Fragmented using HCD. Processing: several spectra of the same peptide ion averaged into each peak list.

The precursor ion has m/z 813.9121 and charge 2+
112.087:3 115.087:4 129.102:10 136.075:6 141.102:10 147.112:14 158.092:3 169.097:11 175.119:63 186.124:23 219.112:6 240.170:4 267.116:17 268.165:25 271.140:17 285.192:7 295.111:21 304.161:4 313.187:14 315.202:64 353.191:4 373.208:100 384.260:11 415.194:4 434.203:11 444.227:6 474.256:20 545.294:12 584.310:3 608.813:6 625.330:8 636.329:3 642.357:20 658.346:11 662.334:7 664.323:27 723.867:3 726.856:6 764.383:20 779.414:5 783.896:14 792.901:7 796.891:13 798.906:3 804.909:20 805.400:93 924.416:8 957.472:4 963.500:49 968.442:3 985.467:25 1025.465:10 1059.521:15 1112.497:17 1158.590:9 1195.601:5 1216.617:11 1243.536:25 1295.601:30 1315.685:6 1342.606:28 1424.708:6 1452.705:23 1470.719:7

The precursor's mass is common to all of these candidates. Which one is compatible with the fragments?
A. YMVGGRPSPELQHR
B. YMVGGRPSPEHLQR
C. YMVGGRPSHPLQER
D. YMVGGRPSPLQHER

C, which is YMVGGRPSHPLQER. Matching b and y ions: 9 for A, 7 for B, 12 for C and 9 for D.

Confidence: 0.99
What each peak is: 175.119 (y1); 304.161 (y2); 642.357 (y5); 779.414 (y6); 963.500 (y8); 295.111 (b2); 664.323 (b6); 985.467 (b9); 1195.601 (b11); 662.334 (b12^2); 1452.705 (b13); 726.856 (b13^2); 158.092 (y1-NH3); 415.194 (y3-NH3); 625.330 (y5-NH3); 1216.617 (y11-NH3); 608.813 (y11-NH3^2); 1315.685 (y12-NH3); 658.346 (y12-NH3^2); 723.867 (y13-NH3^2); 968.442 (b9-NH3); 267.116 (a2); 636.329 (a6); 957.472 (a9); 1424.708 (a13); 804.909 (precursor-H2O^2); 805.400 (precursor-NH3^2); 112.087 (imm. R-NH3); 136.075 (imm. Y)